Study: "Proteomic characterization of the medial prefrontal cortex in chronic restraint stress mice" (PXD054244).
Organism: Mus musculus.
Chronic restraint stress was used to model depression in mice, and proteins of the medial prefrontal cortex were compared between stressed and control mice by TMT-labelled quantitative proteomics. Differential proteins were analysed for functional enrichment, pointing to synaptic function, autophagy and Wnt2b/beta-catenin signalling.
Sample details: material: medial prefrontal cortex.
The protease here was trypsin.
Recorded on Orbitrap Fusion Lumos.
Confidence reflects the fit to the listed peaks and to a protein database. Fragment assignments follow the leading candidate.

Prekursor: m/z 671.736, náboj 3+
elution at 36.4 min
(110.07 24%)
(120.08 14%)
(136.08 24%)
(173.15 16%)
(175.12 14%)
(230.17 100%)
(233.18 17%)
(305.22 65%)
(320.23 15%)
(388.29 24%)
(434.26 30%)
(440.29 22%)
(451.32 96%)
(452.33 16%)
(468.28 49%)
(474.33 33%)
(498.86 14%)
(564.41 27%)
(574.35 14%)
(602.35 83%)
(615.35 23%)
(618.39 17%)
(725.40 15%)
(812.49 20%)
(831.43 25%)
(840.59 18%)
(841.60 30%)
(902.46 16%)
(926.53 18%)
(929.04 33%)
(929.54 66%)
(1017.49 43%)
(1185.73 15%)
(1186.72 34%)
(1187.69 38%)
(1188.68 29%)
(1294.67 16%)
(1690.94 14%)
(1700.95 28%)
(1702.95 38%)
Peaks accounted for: immonium F at 120.08, immonium Y at 136.08, whole tag at 305.22, a1 at 440.29, y1 at 451.32, b1 at 468.28, y3^2 at 498.86, y2 at 564.41, b2 at 615.35, b7^2 at 725.40, b4 at 831.43, b5 at 902.46, b6 at 1017.49
What it could be:
1. [+304.2071]-YFSEADK[+304.2071]IK[+304.2071] (prob. 0.99)
Monoisotopic mass: 2012.1764 Da
Intensity explained: 35%
Protein: Inosine-5'-monophosphate dehydrogenase 2 (Impdh2, P24547)
Protein positions: 430-438
Organism: Mus musculus
Order not fixed by the main ion series: S3-E4